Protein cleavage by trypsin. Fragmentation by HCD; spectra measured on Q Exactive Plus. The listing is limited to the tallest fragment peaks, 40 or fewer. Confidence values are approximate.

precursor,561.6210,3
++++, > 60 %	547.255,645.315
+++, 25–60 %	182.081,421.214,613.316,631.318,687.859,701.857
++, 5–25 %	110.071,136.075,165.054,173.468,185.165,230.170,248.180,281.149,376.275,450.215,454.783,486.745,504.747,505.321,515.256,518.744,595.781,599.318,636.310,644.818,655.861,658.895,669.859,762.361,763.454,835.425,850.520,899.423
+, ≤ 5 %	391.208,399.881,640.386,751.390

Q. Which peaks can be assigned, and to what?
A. y1 at 182.081 | y2 at 281.149 | b6 at 762.361 | b7 at 899.423 | b7(2+) at 450.215 | b8(2+) at 518.744 | b9(2+) at 547.255 | b10(2+) at 595.781 | b11(2+) at 645.315 | b12(2+) at 701.857 | b13(2+) at 751.390 | b7-64 at 835.425 | b11-18(2+) at 636.310 | internal HGPV at 391.208 | immonium H at 110.071 | immonium Y at 136.075 | cleaved tag at 230.170

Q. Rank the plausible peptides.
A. {"(+229.16)-EAM(+15.99)GGAHHGPVLVY": "99%"}

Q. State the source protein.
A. lytic cellulose monooxygenase (C4-dehydrogenating) (CTHT_0022130, G0S408, Chaetomium thermophilum), residues 92 to 105.

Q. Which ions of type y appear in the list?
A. y1 and y2.

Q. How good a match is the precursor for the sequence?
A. Calculated m/z: 561.6222; error: -2.2 ppm.

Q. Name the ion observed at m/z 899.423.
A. m/z: 899.423 | Ion: b7 | Description: the first 7 residues (EAMGGAH), charge 1+